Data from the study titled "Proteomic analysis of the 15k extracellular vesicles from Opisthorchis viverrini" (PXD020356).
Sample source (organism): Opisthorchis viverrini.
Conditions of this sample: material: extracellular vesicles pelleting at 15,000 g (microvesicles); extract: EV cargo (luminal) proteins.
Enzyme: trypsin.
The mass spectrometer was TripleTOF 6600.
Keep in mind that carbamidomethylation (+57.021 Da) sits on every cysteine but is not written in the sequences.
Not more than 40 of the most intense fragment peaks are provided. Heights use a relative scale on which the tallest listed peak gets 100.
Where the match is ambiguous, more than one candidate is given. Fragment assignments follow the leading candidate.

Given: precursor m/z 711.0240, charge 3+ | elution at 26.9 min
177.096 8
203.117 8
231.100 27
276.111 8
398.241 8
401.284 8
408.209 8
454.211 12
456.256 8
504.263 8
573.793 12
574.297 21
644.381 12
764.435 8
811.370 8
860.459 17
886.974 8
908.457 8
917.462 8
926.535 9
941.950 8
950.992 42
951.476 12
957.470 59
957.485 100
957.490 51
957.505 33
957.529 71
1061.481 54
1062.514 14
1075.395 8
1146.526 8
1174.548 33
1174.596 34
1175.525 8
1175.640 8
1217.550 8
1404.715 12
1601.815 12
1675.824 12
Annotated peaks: 401.284 y3, 644.381 y5, 860.459 y7, 957.505 y8, 1601.815 y13, 950.992 y16++, 231.100 b2, 1061.481 b9, 1174.596 b10, 456.256 ELGR internal
Best match: TEELGRPDYIPSEQDILR
Match probability: 90%
Also possible: -
Modified residues: none
Chemical formula: C92H147N25O33
Error: -4.3 ppm
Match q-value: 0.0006
Observed mass: 2130.050 Da